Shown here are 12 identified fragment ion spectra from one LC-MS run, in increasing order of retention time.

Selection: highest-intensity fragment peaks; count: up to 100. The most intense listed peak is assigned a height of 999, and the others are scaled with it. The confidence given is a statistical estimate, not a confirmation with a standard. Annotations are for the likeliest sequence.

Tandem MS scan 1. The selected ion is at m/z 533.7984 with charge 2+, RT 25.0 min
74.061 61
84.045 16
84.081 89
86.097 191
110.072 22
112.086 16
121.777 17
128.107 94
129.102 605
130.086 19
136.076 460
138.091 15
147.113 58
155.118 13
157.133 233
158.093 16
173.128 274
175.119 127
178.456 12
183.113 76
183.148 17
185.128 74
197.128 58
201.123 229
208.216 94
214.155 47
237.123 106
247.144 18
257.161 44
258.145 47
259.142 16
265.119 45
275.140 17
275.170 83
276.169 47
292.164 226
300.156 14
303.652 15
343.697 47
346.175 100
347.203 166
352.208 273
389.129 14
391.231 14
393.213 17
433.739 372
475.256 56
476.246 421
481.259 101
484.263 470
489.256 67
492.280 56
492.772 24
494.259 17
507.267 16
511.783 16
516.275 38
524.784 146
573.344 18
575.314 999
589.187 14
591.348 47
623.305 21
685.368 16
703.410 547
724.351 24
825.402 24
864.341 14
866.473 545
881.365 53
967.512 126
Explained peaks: immonium T (74.061); immonium E-18 (84.045); immonium K-17 (84.081); immonium R-17 (112.086); immonium Y (136.076); y1-17 (158.093); a2 (173.128); y1 (175.119); b2-18 (183.113); b2 (201.123); int TY-28 (237.123); y2-17 (259.142); int TY (265.119); y2 (276.169); int YK (292.164); int VEA (300.156); y6-17^2 (343.697); b3-18 (346.175); y3 (347.203); y6^2 (352.208); int YKV (391.231); int TYK (393.213); y7^2 (433.739); b4-17 (475.256); y4 (476.246); y8^2 (484.263); b4 (492.280); b5-18 (573.344); y5 (575.314); b5 (591.348); y6 (703.410); y7 (866.473); y8 (967.512)
Best match: VTYKVEATR, probability 99%
Elemental formula: C47H79N13O15; Order taken from the database: none

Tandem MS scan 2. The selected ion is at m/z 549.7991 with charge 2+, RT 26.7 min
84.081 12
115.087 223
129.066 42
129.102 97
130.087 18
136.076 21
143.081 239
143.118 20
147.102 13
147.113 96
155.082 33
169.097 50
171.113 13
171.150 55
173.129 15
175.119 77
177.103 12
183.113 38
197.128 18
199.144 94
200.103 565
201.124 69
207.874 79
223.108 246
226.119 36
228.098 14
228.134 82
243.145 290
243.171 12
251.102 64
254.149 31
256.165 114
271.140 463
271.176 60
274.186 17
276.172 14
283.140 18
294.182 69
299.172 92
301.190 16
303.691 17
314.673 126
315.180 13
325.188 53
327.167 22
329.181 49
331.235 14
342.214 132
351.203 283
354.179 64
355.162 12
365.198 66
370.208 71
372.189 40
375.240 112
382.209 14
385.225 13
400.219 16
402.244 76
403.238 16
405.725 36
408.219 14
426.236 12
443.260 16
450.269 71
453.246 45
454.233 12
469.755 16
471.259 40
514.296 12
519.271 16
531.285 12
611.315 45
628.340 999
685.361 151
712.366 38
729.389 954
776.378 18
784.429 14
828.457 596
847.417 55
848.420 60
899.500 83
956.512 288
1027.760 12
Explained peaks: a2 (115.087); int AG (129.066); b2 (143.081); int AV-28 (143.118); int AV (171.113); int VT-28 (173.129); y1 (175.119); int VT-18 (183.113); b3 (200.103); int VT (201.124); int QV (228.134); a4 (243.145); b4 (271.140); y2 (274.186); int AGAV (299.172); y5^2 (314.673); int GAVT (329.181); a5 (342.214); int PEQ (355.162); y6^2 (365.198); b5 (370.208); y3 (402.244); y7-18^2 (405.725); a6 (443.260); b6-18 (453.246); y9-18^2 (469.755); b6 (471.259); y4 (531.285); y5-17 (611.315); y5 (628.340); y6-17 (712.366); y6 (729.389); y7 (828.457); y8 (899.500); y9 (956.512)
Best match: AAGAVTPEQVR, probability 99%
Elemental formula: C46H79N15O16; Order taken from the database: none

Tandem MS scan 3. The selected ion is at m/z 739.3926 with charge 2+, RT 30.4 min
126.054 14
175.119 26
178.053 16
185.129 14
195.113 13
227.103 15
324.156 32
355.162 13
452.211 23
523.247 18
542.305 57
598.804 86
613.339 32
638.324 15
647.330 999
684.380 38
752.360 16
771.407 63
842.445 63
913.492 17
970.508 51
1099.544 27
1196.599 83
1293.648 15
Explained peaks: y1 (175.119); b2 (185.129); int PP (195.113); int PE (227.103); int PPE (324.156); int PEGA (355.162); int PPEGA (452.211); int PPEGAA (523.247); y5 (542.305); y13^2 (598.804); y6 (613.339); y14-18^2 (638.324); y14^2 (647.330); y7 (684.380); y8 (771.407); y9 (842.445); y10 (913.492); y11 (970.508); y12 (1099.544); y13 (1196.599); y14 (1293.648)
Best match: LAPPEGAASAAPAAQR, probability 99%
Elemental formula: C63H104N20O21; Order taken from the database: L1-A2, P12-Q15

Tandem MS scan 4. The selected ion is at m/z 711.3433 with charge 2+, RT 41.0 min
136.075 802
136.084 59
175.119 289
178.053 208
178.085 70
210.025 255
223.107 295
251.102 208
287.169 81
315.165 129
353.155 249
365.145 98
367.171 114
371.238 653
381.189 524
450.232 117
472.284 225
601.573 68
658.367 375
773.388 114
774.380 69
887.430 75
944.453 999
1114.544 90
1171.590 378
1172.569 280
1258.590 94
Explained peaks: immonium Y (136.075); y1 (175.119); a2 (223.107); b2 (251.102); int SGGL (315.165); b4 (365.145); y3 (371.238); y4 (472.284); y5 (658.367); y6 (773.388); y7 (887.430); y8 (944.453); y10 (1114.544); y11 (1171.590); y12 (1258.590)
Best match: YSGGLGNDWTPVR, probability 99%
Elemental formula: C63H92N18O20; Order taken from the database: P11-V12

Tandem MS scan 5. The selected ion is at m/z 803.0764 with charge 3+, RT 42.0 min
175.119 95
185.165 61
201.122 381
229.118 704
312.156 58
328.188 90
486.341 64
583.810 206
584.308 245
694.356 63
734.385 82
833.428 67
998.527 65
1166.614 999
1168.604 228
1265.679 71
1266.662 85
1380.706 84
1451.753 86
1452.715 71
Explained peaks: y1 (175.119); a2 (201.122); b2 (229.118); int DVP (312.156); b3 (328.188); y4 (486.341); y10^2 (583.810); y10^2 isotope (584.308); y10 (1166.614); y11 (1265.679); y12 (1380.706); y13 (1451.753)
Best match: VEVTDAGAGGVADVPTDETHLVVR, probability 90%
Elemental formula: C102H167N29O38; Order taken from the database: V1-E2, T4-V11, P15-H20, L21-V23

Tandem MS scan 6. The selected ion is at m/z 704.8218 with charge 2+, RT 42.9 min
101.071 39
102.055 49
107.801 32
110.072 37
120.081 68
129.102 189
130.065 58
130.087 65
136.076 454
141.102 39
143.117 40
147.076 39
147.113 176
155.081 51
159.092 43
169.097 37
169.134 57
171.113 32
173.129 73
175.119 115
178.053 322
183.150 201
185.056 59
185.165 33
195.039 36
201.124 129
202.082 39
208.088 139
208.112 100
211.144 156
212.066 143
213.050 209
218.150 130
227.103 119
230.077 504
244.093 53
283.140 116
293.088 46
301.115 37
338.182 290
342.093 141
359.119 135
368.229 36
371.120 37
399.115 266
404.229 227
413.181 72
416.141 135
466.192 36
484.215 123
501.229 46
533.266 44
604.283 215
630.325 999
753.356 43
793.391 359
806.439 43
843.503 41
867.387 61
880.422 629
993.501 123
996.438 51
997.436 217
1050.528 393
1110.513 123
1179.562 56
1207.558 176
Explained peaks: immonium E (102.055); y1-18 (129.102); y1-17 (130.087); immonium Y (136.076); int GL-28 (143.117); y1 (147.113); immonium W (159.092); int GL (171.113); y2-17 (201.124); a2 (202.082); b2-18 (212.066); b2-17 (213.050); y2 (218.150); int PE (227.103); b2 (230.077); int NE (244.093); int NEG (301.115); b3-17 (342.093); b3 (359.119); b4-17 (399.115); y3 (404.229); int PEW (413.181); b4 (416.141); int PEWA (484.215); y4 (533.266); y5 (630.325); y6 (793.391); y7 (880.422); y8 (993.501); y9 (1050.528); y10 (1179.562)
Best match: DNEGLSYPEWAK, probability 99%
Elemental formula: C63H89N15O22; Order taken from the database: D1-N2

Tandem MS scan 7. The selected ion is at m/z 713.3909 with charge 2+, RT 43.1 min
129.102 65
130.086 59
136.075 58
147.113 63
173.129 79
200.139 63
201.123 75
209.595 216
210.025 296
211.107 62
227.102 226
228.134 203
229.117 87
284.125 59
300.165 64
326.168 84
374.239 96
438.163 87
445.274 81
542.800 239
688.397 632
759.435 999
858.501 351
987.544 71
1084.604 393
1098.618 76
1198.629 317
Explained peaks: y1-18 (129.102); y1-17 (130.086); y1 (147.113); a2 (200.139); int EV-28 (201.123); b2-17 (211.107); int PE (227.102); b2 (228.134); int EV (229.117); int GPE (284.125); int PEV (326.168); y3 (374.239); y4 (445.274); y11^2 (542.800); y7 (688.397); y8 (759.435); y9 (858.501); y10 (987.544); y11 (1084.604); y13 (1198.629)
Best match: INGGPEVAGSVANLK, probability 99%
Elemental formula: C61H104N18O21; Order taken from the database: I1-N2, G9-V11, N13-L14

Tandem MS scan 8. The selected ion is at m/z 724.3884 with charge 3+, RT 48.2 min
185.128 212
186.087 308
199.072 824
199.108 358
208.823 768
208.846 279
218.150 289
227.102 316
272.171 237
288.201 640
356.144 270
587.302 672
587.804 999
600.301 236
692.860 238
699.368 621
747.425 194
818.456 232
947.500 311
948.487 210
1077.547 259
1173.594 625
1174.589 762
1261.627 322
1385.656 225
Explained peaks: b2 (185.128); y2 (218.150); int PEE (356.144); y11^2 (587.302); b7 (600.301); b8 (699.368); y7 (747.425); y8 (818.456); y9 (947.500); y11 (1173.594); y11 isotope (1174.589)
Best match: LADTGAAVVLSPEEATSEVIAK, probability 90%
Elemental formula: C94H159N23O35; Order taken from the database: L1-A2, D3-A7, V9-S11, P12-E13, T16-I20, A21-K22

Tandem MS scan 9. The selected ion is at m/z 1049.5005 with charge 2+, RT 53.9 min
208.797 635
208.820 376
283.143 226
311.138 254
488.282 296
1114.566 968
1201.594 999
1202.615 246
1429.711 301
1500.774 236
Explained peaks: a2 (283.143); b2 (311.138); y4 (488.282); y10 (1114.566); y11 (1201.594); y13 (1429.711)
Best match: YFADTADLSPTELADALER, probability 90%
Elemental formula: C92H140N22O34; Order taken from the database: Y1-F2, A3-A6, D7-L8, P10-D15, A16-R19

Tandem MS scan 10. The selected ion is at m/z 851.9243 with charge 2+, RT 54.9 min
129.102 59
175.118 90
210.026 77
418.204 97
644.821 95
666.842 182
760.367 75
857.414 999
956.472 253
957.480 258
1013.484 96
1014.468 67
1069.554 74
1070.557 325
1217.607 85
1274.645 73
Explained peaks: y1 (175.118); y4 (418.204); y8 (760.367); y9 (857.414); y10 (956.472); y10 isotope (957.480); y11 (1069.554)
Best match: LNDSGFIVPGLGDAGDR, probability 90%
Elemental formula: C73H115N21O26; Order taken from the database: L1-F6, G10-D13, A14-D16

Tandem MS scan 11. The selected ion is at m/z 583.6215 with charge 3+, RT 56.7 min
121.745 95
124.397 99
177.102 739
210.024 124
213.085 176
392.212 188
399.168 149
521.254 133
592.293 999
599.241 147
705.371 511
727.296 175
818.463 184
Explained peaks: a2 (177.102); int PD (213.085); y4 (392.212); b4-18 (399.168); y5 (521.254); y6 (592.293); int PDWAE (599.241); y7 (705.371); y8 (818.463)
Best match: GFPDWAEQLIAESTGK, probability 90%
Elemental formula: C79H117N19O26; Order taken from the database: G1-Q8, S13-K16

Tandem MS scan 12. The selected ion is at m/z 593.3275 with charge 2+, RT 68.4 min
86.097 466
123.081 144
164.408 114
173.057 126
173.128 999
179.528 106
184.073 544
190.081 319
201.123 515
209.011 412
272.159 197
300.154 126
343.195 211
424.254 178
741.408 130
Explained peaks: immonium L/I (86.097); y2-17 (173.057); a2 (173.128); y2 (190.081); b2 (201.123); b3 (272.159); int LAD (300.154); b4 (343.195); b5-18 (424.254); b8 (741.408)
Best match: SIAAVLADIAANG, probability 90%
Elemental formula: C51H88N14O18; Order taken from the database: S1-I2, V5-D8, I9-A11, N12-G13

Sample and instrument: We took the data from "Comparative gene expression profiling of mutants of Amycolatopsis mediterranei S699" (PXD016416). Source organism: Amycolatopsis mediterranei S699. The sample: material: cells. Peptides were generated by digestion with trypsin. Acquisition was done on Q Exactive.